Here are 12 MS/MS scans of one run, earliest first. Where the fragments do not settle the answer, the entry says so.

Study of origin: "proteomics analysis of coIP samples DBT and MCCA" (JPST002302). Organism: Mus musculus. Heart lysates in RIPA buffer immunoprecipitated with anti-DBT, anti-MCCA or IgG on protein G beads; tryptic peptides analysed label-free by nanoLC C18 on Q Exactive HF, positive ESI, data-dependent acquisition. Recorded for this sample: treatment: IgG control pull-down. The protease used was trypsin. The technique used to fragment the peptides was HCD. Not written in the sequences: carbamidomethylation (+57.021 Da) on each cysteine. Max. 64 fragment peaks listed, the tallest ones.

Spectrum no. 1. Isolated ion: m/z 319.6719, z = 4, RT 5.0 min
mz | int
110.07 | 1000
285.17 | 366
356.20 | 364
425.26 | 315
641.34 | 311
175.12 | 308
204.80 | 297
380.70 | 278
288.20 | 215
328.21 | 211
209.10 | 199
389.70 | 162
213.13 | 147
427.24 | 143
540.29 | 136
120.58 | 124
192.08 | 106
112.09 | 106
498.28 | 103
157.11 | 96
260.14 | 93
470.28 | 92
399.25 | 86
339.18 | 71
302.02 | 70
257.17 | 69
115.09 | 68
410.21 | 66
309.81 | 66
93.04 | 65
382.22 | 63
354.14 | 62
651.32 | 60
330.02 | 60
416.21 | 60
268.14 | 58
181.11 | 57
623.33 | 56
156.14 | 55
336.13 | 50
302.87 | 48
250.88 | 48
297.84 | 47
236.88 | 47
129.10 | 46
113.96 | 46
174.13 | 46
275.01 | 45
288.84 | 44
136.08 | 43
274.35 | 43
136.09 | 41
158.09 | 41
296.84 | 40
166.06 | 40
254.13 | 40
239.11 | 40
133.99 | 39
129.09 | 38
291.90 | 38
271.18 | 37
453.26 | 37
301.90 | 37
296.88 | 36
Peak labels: Imm-H (110.07), Imm-R-17 (112.09), y1-18 (157.11), y1-17 (158.09), y1 (175.12), AH-28 internal (181.11), AH internal (209.10), y3^2 (213.13), HT internal (239.11), a2 (257.17), y6^3 (260.14), b2-17 (268.14), y2-17 (271.18), b2 (285.17), y2 (288.20), a3 (328.21), HTD-18 internal (336.13), b3-17 (339.18), HTD internal (354.14), b3 (356.20), y6-18^2 (380.70), y6^2 (389.70), b4-17 (410.21), y7-18^2 (416.21), y3 (425.26), b4 (427.24), a5 (470.28), b5 (498.28), y4 (540.29), y5-18 (623.33), y5 (641.34)
Matches:
1. RQAAAHTDHLR (99%)
Mass error: -0.6 ppm
Share of listed intensity explained: 73%
Neutral mass: 1274.658 Da

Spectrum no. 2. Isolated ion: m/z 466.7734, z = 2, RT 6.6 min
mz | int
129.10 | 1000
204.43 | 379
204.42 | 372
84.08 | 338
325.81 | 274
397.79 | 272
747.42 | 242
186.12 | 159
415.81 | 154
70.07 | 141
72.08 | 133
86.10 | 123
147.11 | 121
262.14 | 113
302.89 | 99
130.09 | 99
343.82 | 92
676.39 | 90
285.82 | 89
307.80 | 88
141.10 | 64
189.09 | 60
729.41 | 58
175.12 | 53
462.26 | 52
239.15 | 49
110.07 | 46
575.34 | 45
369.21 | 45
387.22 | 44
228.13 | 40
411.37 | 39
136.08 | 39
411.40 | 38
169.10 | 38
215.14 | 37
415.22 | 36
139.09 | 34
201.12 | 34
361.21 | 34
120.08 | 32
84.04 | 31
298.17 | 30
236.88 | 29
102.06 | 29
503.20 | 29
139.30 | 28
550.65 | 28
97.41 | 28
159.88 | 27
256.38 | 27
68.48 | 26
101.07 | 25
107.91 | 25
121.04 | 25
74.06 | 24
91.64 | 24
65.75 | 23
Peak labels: Imm-V (72.08), Imm-T (74.06), Imm-K-17 (84.08), Imm-L/I (86.10), y1-18 (129.10), y1-17 (130.09), y1 (147.11), b2-17 (169.10), b2 (186.12), b3-18 (239.15), y2 (262.14), y3 (361.21), ATLT internal (387.22), y4 (462.26), y5 (575.34), y6 (676.39), y7-18 (729.41), y7 (747.42)
Matches:
1. GKATLTVDK (99%)
Mass error: -1.7 ppm
Share of listed intensity explained: 48%
Neutral mass: 931.532 Da

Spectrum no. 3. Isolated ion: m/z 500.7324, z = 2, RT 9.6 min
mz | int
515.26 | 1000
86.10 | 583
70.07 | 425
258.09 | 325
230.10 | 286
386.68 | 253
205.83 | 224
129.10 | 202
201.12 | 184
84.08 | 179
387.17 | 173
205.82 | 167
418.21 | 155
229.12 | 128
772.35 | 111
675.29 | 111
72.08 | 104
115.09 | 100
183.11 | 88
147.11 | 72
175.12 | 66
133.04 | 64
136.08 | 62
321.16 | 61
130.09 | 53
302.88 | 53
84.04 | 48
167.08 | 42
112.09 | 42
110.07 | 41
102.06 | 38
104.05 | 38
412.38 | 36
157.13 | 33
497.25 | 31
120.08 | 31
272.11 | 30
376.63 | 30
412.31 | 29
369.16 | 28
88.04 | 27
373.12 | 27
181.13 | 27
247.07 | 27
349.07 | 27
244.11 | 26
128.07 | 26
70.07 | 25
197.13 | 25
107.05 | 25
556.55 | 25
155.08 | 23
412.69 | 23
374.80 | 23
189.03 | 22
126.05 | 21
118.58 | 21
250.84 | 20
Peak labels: none
Matches: unassigned
Neutral mass: 999.450 Da

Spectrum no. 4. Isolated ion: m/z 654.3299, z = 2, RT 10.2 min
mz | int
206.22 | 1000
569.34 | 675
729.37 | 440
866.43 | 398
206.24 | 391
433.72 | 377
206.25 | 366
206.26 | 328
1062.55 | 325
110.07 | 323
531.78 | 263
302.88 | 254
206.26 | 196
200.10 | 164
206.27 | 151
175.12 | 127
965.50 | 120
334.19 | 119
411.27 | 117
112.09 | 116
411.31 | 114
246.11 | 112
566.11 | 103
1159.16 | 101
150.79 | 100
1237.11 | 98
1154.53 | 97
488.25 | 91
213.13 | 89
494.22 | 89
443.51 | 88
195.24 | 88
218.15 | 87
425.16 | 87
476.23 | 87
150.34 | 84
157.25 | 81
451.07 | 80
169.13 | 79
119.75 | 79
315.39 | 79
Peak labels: Imm-H (110.07), Imm-R-17 (112.09), y1 (175.12), b3 (246.11), PVH internal (334.19), y7^2 (433.72), PVHC internal (494.22), y9^2 (531.78), y5 (569.34), y6 (729.37), y7 (866.43), y8 (965.50), y9 (1062.55)
Matches:
1. SGTPVHCPSPIR (99%)
Mass error: +0.0 ppm
Share of listed intensity explained: 43%
Neutral mass: 1306.645 Da

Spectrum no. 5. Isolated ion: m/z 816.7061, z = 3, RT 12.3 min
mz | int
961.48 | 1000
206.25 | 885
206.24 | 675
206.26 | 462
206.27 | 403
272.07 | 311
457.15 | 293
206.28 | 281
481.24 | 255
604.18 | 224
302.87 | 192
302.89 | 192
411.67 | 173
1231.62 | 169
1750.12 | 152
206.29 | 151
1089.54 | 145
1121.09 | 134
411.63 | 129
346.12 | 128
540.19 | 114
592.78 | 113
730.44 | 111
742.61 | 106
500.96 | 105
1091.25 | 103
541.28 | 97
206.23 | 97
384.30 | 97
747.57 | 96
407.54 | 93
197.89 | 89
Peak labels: b2 (272.07), CGQ internal (346.12), b4 (457.15), y9^2 (481.24), b5-64 (540.19), b5 (604.18), y9 (961.48), y10 (1089.54), y12 (1231.62)
Matches:
1. [Gln->pyro-Glu]-QCGQM[Oxidation]PATATTAAAQPPTAHGPER (90%)
Mass error: +0.3 ppm
Share of listed intensity explained: 35%
Neutral mass: 2447.096 Da

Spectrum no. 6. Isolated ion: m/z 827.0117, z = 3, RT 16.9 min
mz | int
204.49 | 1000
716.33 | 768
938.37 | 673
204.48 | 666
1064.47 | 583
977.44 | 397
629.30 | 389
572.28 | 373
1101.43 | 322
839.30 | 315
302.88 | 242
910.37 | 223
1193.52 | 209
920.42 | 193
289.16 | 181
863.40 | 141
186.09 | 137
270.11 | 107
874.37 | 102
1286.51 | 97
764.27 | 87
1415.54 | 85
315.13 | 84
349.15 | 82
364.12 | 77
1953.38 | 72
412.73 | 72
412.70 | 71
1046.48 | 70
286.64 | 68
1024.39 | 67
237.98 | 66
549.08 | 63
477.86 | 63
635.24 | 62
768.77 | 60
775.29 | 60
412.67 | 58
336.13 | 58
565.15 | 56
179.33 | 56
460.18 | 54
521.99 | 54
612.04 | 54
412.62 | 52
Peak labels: GQ internal (186.09), y5^2 (286.64), y2 (289.16), GQE internal (315.13), a3 (336.13), YGQ internal (349.15), b3 (364.12), y5 (572.28), y6 (629.30), b6 (635.24), y7 (716.33), b7-18 (764.27), b8 (839.30), y8 (863.40), b9-64 (874.37), a9 (910.37), y9 (920.42), b9 (938.37), y10 (977.44), y11-18 (1046.48), y11 (1064.47), b10 (1101.43), y12 (1193.52), b12 (1286.51), b13 (1415.54)
Matches:
1. [Gln->pyro-Glu]-QDHPSSM[Oxidation]GVYGQESGGFSGPGENR (99%)
Mass error: -0.4 ppm
Share of listed intensity explained: 66%
Neutral mass: 2478.013 Da

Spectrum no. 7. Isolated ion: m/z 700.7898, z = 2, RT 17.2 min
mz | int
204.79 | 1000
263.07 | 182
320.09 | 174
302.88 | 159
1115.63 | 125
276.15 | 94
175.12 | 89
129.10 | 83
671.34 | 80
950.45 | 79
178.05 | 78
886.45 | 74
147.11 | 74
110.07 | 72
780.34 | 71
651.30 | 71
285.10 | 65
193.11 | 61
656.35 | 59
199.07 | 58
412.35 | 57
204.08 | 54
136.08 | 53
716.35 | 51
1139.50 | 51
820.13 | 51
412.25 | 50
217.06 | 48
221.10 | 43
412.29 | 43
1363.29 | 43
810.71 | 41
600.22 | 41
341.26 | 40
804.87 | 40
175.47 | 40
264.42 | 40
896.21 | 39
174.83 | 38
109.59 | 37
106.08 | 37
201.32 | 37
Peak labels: y1-18 (129.10), y1 (147.11), b2-64 (199.07), b2 (263.07), y2 (276.15), b3 (320.09), y5 (651.30), y6-64 (716.35), y6 (780.34), y8-64 (886.45), y8 (950.45)
Matches:
1. M[Oxidation]DGMGIEM[Oxidation]IDEK (99%)
Mass error: -1.4 ppm
Share of listed intensity explained: 27%
Neutral mass: 1399.565 Da

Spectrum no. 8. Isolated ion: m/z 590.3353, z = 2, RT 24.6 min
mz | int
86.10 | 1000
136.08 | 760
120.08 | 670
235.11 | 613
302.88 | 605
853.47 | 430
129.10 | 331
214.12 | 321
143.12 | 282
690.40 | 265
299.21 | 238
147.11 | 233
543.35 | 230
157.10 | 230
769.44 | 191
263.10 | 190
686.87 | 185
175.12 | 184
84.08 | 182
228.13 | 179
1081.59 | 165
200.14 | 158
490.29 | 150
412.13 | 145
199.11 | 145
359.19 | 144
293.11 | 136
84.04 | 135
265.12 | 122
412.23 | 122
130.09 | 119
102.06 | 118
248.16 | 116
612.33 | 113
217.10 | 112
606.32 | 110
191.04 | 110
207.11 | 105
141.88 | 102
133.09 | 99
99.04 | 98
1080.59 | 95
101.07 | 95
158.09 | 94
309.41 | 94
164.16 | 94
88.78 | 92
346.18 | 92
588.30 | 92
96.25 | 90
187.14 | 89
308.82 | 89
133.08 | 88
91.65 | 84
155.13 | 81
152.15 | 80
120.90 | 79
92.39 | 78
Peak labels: none
Matches: unknown
Neutral mass: 1178.656 Da

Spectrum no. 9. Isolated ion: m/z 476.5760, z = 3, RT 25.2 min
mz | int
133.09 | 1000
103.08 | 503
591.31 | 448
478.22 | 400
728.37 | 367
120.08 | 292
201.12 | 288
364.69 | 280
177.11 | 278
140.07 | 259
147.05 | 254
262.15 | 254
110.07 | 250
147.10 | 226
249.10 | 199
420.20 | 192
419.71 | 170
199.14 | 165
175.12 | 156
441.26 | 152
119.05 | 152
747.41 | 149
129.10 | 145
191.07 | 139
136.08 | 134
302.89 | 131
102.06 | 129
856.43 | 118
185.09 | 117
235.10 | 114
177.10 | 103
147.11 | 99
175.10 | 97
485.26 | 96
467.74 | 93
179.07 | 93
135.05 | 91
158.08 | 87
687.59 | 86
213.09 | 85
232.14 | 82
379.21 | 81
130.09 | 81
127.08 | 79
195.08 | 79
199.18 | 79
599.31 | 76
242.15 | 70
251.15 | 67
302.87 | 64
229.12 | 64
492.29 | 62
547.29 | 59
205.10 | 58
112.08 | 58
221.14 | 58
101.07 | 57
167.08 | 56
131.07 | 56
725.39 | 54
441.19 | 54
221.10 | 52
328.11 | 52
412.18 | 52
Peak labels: Imm-Q (101.07), a1 (102.06), Imm-H (110.07), y1 (175.12), b2-18 (213.09), y2 (262.15), b3-18 (328.11), y6^2 (364.69), LQH internal (379.21), y7-18^2 (419.71), y7-17^2 (420.20), b4-18 (441.19), y4 (478.22), y8^2 (485.26), LLQH internal (492.29), y5 (591.31), y10^2 (599.31), y6 (728.37), y7 (856.43)
Matches:
1. ETDLLQHLSESR (99%)
Mass error: +0.7 ppm
Share of listed intensity explained: 33%
Neutral mass: 1426.706 Da

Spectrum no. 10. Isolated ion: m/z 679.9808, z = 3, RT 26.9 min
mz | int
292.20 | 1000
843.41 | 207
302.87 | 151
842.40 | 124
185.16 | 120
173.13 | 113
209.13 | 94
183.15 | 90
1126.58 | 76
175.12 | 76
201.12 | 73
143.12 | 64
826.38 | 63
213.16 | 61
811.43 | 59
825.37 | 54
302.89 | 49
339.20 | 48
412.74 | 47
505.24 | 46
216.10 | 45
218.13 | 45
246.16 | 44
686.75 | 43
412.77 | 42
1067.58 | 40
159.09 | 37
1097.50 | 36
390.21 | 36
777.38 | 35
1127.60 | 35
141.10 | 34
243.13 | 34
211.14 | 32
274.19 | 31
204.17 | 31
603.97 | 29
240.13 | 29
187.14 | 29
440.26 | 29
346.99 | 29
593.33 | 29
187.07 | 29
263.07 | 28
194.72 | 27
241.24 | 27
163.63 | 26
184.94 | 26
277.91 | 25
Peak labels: none
Matches: not identified
Neutral mass: 2036.921 Da

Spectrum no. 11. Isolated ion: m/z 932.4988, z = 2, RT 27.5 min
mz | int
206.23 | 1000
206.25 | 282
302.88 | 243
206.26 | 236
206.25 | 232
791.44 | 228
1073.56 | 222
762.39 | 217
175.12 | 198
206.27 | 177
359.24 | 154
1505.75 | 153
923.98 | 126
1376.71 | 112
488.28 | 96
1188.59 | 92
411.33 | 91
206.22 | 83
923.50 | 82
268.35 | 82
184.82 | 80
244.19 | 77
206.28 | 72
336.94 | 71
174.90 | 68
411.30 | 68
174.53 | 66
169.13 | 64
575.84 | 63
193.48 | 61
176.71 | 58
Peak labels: y1 (175.12), y3 (359.24), y4 (488.28), y13-17^2 (762.39), b7 (791.44), prec-18^2 (923.50), prec-17^2 (923.98), y9 (1073.56), y10 (1188.59), b12 (1376.71), b13 (1505.75)
Matches:
1. [Gln->pyro-Glu]-QLVPVRDQSLQEELAR (90%)
Mass error: -1.1 ppm
Share of listed intensity explained: 35%
Neutral mass: 1862.983 Da

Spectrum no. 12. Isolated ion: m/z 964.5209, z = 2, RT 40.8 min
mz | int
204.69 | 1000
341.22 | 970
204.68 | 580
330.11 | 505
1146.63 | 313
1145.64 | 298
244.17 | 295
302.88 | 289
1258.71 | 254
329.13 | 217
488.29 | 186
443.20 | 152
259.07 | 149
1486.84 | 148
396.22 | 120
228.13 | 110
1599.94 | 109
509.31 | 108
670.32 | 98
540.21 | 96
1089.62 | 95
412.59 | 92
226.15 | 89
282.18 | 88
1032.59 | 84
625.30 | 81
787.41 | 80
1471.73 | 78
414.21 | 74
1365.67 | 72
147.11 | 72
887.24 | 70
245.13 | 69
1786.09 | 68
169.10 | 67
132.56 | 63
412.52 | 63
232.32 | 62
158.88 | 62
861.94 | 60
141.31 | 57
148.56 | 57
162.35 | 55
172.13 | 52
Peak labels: none
Matches: no confident match
Neutral mass: 1927.027 Da